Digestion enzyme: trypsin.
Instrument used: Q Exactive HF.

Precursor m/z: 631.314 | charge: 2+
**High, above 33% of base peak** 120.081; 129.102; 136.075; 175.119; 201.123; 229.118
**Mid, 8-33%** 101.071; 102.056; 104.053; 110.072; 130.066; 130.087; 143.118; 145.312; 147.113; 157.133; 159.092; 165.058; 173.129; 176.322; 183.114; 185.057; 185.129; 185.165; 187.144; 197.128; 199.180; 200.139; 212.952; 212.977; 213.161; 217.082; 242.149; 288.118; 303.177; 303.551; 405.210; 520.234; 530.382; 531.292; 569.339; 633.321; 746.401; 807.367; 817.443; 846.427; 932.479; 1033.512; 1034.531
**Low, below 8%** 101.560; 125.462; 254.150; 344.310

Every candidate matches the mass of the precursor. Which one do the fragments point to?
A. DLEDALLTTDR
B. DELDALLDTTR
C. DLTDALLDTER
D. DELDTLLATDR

Answer: C, DLTDALLDTER.

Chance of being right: 99%
Fragment annotation: 102.056 [E immonium] | 175.119 [y1] | 201.123 [a2] | 229.118 [b2] | 288.118 [internal-TDA] | 405.210 [y3] | 520.234 [y4] | 633.321 [y5] | 746.401 [y6] | 817.443 [y7] | 932.479 [y8] | 1033.512 [y9]